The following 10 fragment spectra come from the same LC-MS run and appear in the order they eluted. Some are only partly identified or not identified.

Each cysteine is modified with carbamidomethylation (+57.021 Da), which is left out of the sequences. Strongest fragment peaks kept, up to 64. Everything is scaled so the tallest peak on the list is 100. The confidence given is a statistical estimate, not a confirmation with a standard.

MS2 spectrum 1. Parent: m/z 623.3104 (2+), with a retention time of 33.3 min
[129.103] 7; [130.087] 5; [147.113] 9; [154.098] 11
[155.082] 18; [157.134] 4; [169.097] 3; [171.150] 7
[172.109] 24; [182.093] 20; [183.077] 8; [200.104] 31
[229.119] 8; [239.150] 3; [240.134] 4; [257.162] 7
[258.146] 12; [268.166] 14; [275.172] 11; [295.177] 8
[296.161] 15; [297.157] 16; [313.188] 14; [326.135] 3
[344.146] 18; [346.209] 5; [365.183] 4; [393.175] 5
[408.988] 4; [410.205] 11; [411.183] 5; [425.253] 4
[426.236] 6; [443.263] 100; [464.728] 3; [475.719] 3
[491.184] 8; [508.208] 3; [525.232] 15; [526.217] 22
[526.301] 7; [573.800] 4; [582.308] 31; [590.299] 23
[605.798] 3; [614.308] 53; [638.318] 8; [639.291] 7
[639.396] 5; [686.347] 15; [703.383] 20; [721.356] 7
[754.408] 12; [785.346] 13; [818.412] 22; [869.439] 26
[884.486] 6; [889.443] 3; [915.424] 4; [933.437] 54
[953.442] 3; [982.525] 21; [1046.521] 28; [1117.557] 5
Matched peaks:
y1-H2O+: 129.103
y1-NH3+: 130.087
y1+: 147.113
int(PA): 169.097
a2+: 172.109
b2-H2O+: 182.093
b2-NH3+: 183.077
b2+: 200.104
int(ID): 229.119
y2-H2O+: 257.162
y2-NH3+: 258.146
y2+: 275.172
b3-H2O+: 295.177
b3-NH3+: 296.161
int(PAQ): 297.157
b3+: 313.188
int(IDD): 344.146
y3+: 346.209
b4-H2O+: 410.205
y4-H2O+: 425.253
y4-NH3+: 426.236
y4+: 443.263
int(DDLM[Oxidation]): 491.184
b5-H2O+: 525.232
b5-NH3+: 526.217
y5-CH4SO+: 526.301
y5+: 590.299
p-H2O++: 614.308
b6-H2O+: 638.318
y6+: 703.383
y7-CH4SO+: 754.408
b7-H2O+: 785.346
y7+: 818.412
y8-CH4SO+: 869.439
y8-H2O+: 915.424
y8+: 933.437
b9-H2O+: 953.442
y9-CH4SO+: 982.525
y9+: 1046.521
y10+: 1117.557
Best hit: QAIDDLM[Oxidation]PAQK - 0.99
Modifications: oxidation on M7; Theoretical neutral mass: 1244.6071 Da; Taxon: Homo sapiens; Measured neutral mass: 1244.606 Da

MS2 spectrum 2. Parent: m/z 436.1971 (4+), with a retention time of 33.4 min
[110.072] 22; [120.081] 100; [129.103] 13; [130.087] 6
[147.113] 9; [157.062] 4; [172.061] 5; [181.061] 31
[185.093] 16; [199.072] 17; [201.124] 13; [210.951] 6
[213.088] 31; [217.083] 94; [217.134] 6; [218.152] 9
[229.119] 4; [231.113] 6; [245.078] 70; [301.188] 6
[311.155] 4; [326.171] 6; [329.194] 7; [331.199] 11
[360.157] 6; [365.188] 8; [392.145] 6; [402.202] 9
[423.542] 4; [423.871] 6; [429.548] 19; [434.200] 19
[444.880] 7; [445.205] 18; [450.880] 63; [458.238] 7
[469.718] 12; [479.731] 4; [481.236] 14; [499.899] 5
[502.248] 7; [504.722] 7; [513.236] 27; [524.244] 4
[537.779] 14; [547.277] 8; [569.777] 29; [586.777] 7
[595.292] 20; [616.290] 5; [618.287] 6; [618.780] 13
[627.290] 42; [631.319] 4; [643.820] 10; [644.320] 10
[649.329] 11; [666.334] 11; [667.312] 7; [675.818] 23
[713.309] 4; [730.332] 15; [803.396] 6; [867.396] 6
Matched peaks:
imm H: 110.072
imm F: 120.081
y1-H2O+: 129.103
y1-NH3+: 130.087
y1+: 147.113
int(PD-CO): 185.093
y2-NH3+: 201.124
int(PD): 213.088
a2+: 217.083
y2+: 218.152
int(DL): 229.119
b2+: 245.078
y3-CH4SO+: 301.188
int(PDL): 326.171
int(FPD): 360.157
y3+: 365.188
b3+: 392.145
y7-CH4SO++: 402.202
y7++: 434.200
y12+++: 450.880
y8++: 469.718
y9-CH4SO++: 481.236
y13+++: 499.899
y4+: 502.248
y9-NH3++: 504.722
y9++: 513.236
y10-CH4SO++: 537.779
y10++: 569.777
y11-CH4SO++: 595.292
y5+: 616.290
y11-H2O++: 618.287
y11-NH3++: 618.780
y11++: 627.290
y12-CH4SO++: 643.820
y12-CH4SO++ isotope: 644.320
y6-CH4SO+: 666.334
y12-NH3++: 667.312
y12++: 675.818
y6-NH3+: 713.309
y6+: 730.332
y7-CH4SO+: 803.396
y7+: 867.396
Best hit: DEFPDLSAHNNHM[Oxidation]AK - 0.99
Modifications: oxidation on M13; Theoretical neutral mass: 1740.7526 Da; Taxon: Homo sapiens; Measured neutral mass: 1740.759 Da

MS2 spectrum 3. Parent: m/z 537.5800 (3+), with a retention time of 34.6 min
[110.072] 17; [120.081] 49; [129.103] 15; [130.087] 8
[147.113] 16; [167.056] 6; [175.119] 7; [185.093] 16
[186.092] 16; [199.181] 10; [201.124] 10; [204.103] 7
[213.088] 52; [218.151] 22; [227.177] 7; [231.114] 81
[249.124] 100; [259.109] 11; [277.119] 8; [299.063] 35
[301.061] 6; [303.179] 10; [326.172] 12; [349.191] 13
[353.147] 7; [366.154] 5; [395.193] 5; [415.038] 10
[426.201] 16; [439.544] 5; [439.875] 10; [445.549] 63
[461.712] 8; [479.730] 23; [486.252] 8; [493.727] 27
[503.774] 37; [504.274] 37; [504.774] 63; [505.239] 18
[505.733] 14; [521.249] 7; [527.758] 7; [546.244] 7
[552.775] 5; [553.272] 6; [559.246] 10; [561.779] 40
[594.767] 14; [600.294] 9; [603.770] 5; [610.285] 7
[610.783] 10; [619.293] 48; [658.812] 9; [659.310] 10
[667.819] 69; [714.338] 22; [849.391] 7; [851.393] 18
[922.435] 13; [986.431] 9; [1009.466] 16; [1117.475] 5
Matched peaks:
imm H: 110.072
imm F: 120.081
y1-H2O+: 129.103
y1-NH3+: 130.087
y1+: 147.113
int(PD-CO): 185.093
y2-NH3+: 201.124
int(PD): 213.088
y2+: 218.151
a2+: 249.124
b2-H2O+: 259.109
b2+: 277.119
int(PDL): 326.172
y3+: 349.191
int(HNN): 366.154
y7++: 426.201
y12+++: 445.549
y4+: 486.252
y9++: 505.239
y10-H2O++: 552.775
y10-H2O++ isotope: 553.272
y10++: 561.779
y5+: 600.294
y11-H2O++: 610.285
y11-NH3++: 610.783
y11++: 619.293
y12-H2O++: 658.812
y12-NH3++: 659.310
y12++: 667.819
y6+: 714.338
y7+: 851.393
y8+: 922.435
y9+: 1009.466
Best hit: EFPDLSAHNNHMAK - 0.90
Modifications: none; Theoretical neutral mass: 1609.7307 Da; Taxon: Homo sapiens; Measured neutral mass: 1609.718 Da

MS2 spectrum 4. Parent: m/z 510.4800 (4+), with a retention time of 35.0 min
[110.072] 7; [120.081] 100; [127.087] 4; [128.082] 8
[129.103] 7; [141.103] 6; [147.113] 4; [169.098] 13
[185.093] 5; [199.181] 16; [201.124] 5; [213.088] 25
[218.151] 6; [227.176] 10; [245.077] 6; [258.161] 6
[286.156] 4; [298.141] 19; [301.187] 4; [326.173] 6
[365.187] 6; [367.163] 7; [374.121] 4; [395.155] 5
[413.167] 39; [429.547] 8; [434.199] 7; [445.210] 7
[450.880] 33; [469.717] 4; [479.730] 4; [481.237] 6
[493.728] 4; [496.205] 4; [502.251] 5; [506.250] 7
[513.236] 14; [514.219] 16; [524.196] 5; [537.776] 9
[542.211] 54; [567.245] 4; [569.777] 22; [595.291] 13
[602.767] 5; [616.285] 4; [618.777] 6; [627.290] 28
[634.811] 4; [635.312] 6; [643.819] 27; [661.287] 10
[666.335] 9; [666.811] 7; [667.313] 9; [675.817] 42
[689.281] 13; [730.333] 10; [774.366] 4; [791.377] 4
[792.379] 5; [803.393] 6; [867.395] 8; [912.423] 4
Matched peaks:
imm H: 110.072
imm F: 120.081
y1-H2O+: 129.103
a2+: 141.103
y1+: 147.113
b2+: 169.098
int(PD-CO): 185.093
y2-NH3+: 201.124
int(PD): 213.088
y2+: 218.151
int(ED): 245.077
b3+: 298.141
y3-CH4SO+: 301.187
int(PDL): 326.173
y3+: 365.187
int(EDE): 374.121
b4-H2O+: 395.155
b4+: 413.167
y7++: 434.199
y12+++: 450.880
y8++: 469.717
y9-CH4SO++: 481.237
y4+: 502.251
y9++: 513.236
a5+: 514.219
b5-H2O+: 524.196
y10-CH4SO++: 537.776
b5+: 542.211
y10++: 569.777
y11-CH4SO++: 595.291
y5+: 616.285
y11-NH3++: 618.777
y11++: 627.290
y12-CH4SO++: 643.819
a6+: 661.287
y6-CH4SO+: 666.335
y12-H2O++: 666.811
y12-H2O++ isotope: 667.313
y12++: 675.817
b6+: 689.281
y6+: 730.333
y7-CH4SO+: 803.393
y7+: 867.395
Best hit: PAEDEFPDLSAHNNHM[Oxidation]AK - 0.99
Modifications: oxidation on M16; Theoretical neutral mass: 2037.8851 Da; Taxon: Homo sapiens; Measured neutral mass: 2037.891 Da

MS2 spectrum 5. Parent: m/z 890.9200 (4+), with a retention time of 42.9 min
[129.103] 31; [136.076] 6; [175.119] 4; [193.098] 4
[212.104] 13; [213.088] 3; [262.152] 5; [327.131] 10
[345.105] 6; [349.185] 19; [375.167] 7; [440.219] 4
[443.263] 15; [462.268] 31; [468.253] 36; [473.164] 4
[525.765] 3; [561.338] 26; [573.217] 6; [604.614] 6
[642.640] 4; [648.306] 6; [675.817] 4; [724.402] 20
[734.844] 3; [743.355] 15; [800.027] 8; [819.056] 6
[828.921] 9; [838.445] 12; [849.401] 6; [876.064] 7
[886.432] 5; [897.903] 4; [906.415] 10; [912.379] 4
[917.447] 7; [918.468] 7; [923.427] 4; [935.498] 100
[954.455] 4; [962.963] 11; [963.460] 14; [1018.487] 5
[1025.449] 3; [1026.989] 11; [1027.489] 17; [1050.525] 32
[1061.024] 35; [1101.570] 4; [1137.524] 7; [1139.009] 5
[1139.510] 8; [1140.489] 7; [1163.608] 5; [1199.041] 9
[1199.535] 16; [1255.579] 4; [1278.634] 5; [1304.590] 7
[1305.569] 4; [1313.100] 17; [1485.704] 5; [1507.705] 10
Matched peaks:
imm Y: 136.076
y1+: 175.119
a2+: 193.098
int(NP): 212.104
int(PD): 213.088
y2+: 262.152
int(NPD): 327.131
int(GGDD): 345.105
b3+: 349.185
int(PNY): 375.167
y4+: 462.268
y8++: 468.253
y9++: 525.765
y5+: 561.338
b16+++: 604.614
b6+: 648.306
y6+: 724.402
b13-NH3++: 734.844
b13++: 743.355
y7+: 838.445
b15++: 849.401
b16-NH3++: 897.903
b16++: 906.415
y8-NH3+: 918.468
y8+: 935.498
b17++: 962.963
b17++ isotope: 963.460
b18++: 1026.989
b18++ isotope: 1027.489
y9+: 1050.525
y10+: 1163.608
b22++: 1199.041
b22++ isotope: 1199.535
b23++: 1255.579
y11+: 1278.634
b24-NH3++: 1304.590
b24++: 1313.100
b13+: 1485.704
y14+: 1507.705
Best hit: GYKPSDEHKTDLNPDNLQGGDDLDPNYVLSSR picked at isotope +1 - 0.90
Modifications: none; Theoretical neutral mass: 3558.6499 Da; Taxon: Homo sapiens; Measured neutral mass: 3559.651 Da (M+1 peak)

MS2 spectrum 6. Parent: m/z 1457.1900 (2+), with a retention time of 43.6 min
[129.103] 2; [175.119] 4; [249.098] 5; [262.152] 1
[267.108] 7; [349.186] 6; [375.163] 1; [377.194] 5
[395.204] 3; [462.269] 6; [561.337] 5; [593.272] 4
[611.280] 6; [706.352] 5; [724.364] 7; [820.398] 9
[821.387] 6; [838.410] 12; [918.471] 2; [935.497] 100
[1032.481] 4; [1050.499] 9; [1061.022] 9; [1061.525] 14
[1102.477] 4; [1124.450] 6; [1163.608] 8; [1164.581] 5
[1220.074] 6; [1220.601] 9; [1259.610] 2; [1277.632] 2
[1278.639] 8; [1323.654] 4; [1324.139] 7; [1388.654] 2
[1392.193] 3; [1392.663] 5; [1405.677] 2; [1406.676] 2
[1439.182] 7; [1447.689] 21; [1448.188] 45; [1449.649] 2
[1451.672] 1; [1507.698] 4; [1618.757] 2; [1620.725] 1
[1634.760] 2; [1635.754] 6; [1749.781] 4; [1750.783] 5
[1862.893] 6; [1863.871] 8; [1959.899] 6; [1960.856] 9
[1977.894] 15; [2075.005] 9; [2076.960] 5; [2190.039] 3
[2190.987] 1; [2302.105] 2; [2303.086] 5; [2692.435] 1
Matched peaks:
y1+: 175.119
b2-H2O+: 249.098
y2+: 262.152
b2+: 267.108
y3+: 349.186
b3-H2O+: 377.194
b3+: 395.204
y4+: 462.269
y5+: 561.337
b5-H2O+: 593.272
b5+: 611.280
b6-H2O+: 706.352
b6+: 724.364
b7-H2O+: 820.398
b7-NH3+: 821.387
b7+: 838.410
y8-NH3+: 918.471
y8+: 935.497
b9-H2O+: 1032.481
b9+: 1050.499
y10+: 1163.608
y23++: 1259.610
b11+: 1277.632
y11+: 1278.639
y24++: 1323.654
b12-NH3+: 1388.654
y25++: 1392.193
b12+: 1405.677
b12+ isotope: 1406.676
p-H2O++: 1447.689
p-NH3++: 1448.188
y14+: 1507.698
y15-NH3+: 1618.757
b15+: 1634.760
y15+: 1635.754
b16+: 1749.781
b16+ isotope: 1750.783
y17+: 1862.893
b18-H2O+: 1959.899
b18-NH3+: 1960.856
b18+: 1977.894
y19+: 2075.005
y21+: 2302.105
Best hit: EHKTDLNPDNLQGGDDLDPNYVLSSR picked at isotope +1 - 0.90
Modifications: none; Theoretical neutral mass: 2911.3584 Da; Taxon: Homo sapiens; Measured neutral mass: 2912.365 Da (M+1 peak)

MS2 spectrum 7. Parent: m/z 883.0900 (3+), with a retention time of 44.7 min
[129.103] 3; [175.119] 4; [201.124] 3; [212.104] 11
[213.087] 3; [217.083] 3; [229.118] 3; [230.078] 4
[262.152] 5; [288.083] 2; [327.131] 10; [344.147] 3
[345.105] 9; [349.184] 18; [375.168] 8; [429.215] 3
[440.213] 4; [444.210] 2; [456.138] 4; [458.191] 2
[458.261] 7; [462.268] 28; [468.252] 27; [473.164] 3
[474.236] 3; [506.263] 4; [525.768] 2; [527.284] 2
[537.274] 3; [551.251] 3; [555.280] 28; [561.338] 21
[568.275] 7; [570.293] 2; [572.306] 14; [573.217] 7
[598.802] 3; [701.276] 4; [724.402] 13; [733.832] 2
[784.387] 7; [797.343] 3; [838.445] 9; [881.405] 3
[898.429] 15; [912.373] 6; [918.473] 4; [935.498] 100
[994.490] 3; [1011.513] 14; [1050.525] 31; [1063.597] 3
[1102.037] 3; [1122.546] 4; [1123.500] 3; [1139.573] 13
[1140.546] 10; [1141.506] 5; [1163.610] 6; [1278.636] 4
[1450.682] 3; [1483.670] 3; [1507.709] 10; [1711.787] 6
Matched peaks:
y1+: 175.119
int(LS): 201.124
int(NP): 212.104
int(PD): 213.087
int(TD): 217.083
int(DL): 229.118
int(DN): 230.078
y2+: 262.152
int(GDD): 288.083
int(NPD): 327.131
int(DDL): 344.147
int(GGDD): 345.105
y3+: 349.184
int(PNY): 375.168
int(DLNP): 440.213
int(TDLN): 444.210
b4+: 458.261
y4+: 462.268
y8++: 468.252
int(PNYV): 474.236
b9++: 506.263
y9++: 525.768
b5-NH3+: 555.280
y5+: 561.338
int(PDNLQ): 568.275
b10++: 570.293
b5+: 572.306
b11++: 598.802
y6+: 724.402
b14-NH3++: 733.832
b7+: 784.387
y7+: 838.445
b8-NH3+: 881.405
b8+: 898.429
y8-NH3+: 918.473
y8+: 935.498
b9-NH3+: 994.490
b9+: 1011.513
y9+: 1050.525
b10-NH3+: 1122.546
b10+: 1139.573
b21-H2O++: 1140.546
y10+: 1163.610
y11+: 1278.636
y13+: 1450.682
b14+: 1483.670
y14+: 1507.709
b16+: 1711.787
Best hit: KTDLNPDNLQGGDDLDPNYVLSSR picked at isotope +1 - 0.90
Modifications: none; Theoretical neutral mass: 2645.2569 Da; Taxon: Homo sapiens; Measured neutral mass: 2646.248 Da (M+1 peak)

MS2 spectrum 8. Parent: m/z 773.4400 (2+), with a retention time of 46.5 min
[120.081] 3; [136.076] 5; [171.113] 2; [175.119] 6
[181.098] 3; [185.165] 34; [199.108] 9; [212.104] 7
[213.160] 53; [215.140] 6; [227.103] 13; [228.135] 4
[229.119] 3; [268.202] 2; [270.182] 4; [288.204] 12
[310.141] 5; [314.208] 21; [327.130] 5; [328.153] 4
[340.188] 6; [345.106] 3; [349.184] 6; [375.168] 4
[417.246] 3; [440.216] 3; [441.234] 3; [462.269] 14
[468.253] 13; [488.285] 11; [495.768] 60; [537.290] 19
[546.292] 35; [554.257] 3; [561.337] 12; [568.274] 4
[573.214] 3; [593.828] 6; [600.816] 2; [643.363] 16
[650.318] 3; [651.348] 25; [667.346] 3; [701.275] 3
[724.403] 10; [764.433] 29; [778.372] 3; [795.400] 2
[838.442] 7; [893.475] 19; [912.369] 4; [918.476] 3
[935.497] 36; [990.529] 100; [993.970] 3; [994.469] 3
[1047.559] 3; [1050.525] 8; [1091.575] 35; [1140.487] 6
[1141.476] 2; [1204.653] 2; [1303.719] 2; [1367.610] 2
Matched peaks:
imm Y: 136.076
int(TP-CO): 171.113
y1+: 175.119
int(TP-H2O): 181.098
int(VL-CO): 185.165
int(TP): 199.108
int(VL): 213.160
int(LT): 215.140
int(PE): 227.103
y2+: 288.204
int(TPE-H2O): 310.141
int(VLT): 314.208
int(TPE): 328.153
int(PEL): 340.188
y3+: 417.246
int(LTPE): 441.234
y4+: 488.285
y8++: 495.768
y9-H2O++: 537.290
y9++: 546.292
y10-H2O++: 593.828
y11-H2O++: 643.363
y5+: 651.348
y6+: 764.433
y7+: 893.475
y8+: 990.529
y9+: 1091.575
y10+: 1204.653
y11+: 1303.719
Best hit: [Carbamyl]-AKVLTPELYAELR - 0.98
Modifications: carbamylation on the N-terminus; Theoretical neutral mass: 1544.8562 Da; Taxon: Homo sapiens; Measured neutral mass: 1544.865 Da

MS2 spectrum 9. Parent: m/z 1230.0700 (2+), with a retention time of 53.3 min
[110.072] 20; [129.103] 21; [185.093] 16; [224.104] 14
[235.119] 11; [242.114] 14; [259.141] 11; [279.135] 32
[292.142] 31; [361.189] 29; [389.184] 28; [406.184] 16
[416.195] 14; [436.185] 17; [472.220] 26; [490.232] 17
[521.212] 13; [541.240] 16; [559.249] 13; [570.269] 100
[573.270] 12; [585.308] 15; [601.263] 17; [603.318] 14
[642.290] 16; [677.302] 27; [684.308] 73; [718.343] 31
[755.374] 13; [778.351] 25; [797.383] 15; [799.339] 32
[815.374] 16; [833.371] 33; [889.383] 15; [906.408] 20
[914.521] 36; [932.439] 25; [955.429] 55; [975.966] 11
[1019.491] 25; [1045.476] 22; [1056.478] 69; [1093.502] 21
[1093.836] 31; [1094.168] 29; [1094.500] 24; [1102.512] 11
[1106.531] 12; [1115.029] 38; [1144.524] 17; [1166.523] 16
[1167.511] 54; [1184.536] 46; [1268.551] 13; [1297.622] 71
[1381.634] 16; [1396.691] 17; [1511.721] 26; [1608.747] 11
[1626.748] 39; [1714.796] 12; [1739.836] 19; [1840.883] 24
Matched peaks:
imm H: 110.072
int(PS): 185.093
int(PSG-H2O): 224.104
int(HP): 235.119
int(PSG): 242.114
y2+: 279.135
int(PGH): 292.142
int(PSGF): 389.184
int(NPGH): 406.184
y3+: 416.195
int(PSGFT): 490.232
y5+: 570.269
b6-H2O+: 601.263
int(PSGFTL): 603.318
y6+: 684.308
y7+: 799.339
y9+: 955.429
y10+: 1056.478
y21++: 1115.029
b11-H2O+: 1144.524
y11-H2O+: 1166.523
y11-NH3+: 1167.511
y11+: 1184.536
y12+: 1297.622
y13+: 1396.691
y14+: 1511.721
y15-H2O+: 1608.747
y15+: 1626.748
y16+: 1739.836
y17+: 1840.883
Best hit: [Acetyl]-STPSGFTLDDVIQTGVDNPGHPY - 0.99
Modifications: acetylation on the N-terminus; Theoretical neutral mass: 2458.1288 Da; Taxon: Homo sapiens; Measured neutral mass: 2458.125 Da

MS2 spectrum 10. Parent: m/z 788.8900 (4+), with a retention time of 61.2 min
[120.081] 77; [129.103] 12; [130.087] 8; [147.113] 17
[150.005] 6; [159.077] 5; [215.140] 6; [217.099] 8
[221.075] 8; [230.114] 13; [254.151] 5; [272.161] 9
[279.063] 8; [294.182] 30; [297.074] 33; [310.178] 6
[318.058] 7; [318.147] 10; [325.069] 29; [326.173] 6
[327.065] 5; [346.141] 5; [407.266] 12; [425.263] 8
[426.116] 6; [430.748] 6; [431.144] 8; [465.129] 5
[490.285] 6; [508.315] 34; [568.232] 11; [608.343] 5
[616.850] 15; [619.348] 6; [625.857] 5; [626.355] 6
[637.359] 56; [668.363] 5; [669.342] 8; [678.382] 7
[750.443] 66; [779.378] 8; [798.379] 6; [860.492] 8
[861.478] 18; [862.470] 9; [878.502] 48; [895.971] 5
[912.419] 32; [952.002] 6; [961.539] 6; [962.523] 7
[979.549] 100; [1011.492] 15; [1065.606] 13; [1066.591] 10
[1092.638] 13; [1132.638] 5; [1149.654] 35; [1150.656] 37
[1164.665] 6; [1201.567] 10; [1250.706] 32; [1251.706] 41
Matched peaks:
imm F: 120.081
y1-H2O+: 129.103
y1-NH3+: 130.087
y1+: 147.113
int(TG): 159.077
int(LT): 215.140
int(TQ): 230.114
int(TGL-H2O): 254.151
int(TGL): 272.161
y2+: 294.182
y5-H2O++: 310.178
y3+: 407.266
y7-H2O++: 430.748
y4+: 508.315
y11-H2O++: 616.850
y5-H2O+: 619.348
y11++: 625.857
y11++ isotope: 626.355
y5+: 637.359
y6+: 750.443
y7-H2O+: 860.492
y7-NH3+: 861.478
y7+: 878.502
y8-H2O+: 961.539
y8-NH3+: 962.523
y8+: 979.549
y9+: 1092.638
y10-NH3+: 1132.638
y10+: 1149.654
y10+ isotope: 1150.656
y11+: 1250.706
y11+ isotope: 1251.706
Best hit: SMQKGGN[Deamidated]MKEVFTRFCTGLTQIETLFK - 0.45; SMQ[Deamidated]KGGNMKEVFTRFCTGLTQIETLFK - 0.25; SMQKGGNMKEVFTRFCTGLTQIETLFK picked at isotope +1 - 0.15
Taxon: Homo sapiens; Measured neutral mass: 3151.531 Da

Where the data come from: Species: Homo sapiens. Which fragmentation method? HCD.